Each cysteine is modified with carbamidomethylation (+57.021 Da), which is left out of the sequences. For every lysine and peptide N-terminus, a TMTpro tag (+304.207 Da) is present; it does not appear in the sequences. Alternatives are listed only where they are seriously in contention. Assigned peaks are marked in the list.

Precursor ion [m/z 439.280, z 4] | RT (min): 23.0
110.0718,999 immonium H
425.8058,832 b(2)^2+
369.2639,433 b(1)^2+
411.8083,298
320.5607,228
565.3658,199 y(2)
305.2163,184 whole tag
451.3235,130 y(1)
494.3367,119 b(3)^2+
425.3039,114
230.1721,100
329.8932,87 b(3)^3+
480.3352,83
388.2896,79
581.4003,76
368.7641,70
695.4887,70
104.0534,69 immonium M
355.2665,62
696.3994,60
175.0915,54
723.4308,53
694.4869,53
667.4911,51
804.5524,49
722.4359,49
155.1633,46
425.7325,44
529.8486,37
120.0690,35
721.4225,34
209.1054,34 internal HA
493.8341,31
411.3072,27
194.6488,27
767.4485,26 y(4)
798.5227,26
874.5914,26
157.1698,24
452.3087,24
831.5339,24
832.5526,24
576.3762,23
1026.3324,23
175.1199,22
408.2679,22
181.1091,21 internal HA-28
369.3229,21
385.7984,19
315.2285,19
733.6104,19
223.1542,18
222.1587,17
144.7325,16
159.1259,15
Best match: KLHAMNK
How sure: 99%
Chemical formula: C60[13C]21H139N15[15N]6O18S
Monoisotopic mass: 1753.0854 Da
Share of listed intensity explained: 59%
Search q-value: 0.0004
Measured neutral mass: 1753.091 Da

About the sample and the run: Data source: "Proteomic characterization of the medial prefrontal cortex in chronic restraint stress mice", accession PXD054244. The sample comes from Mus musculus. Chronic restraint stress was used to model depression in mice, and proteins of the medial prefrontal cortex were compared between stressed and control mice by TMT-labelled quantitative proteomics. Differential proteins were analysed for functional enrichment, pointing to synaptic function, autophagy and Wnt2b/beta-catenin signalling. The sample: material: medial prefrontal cortex. Peptides were produced with trypsin as the protease. MS instrument: Orbitrap Fusion Lumos.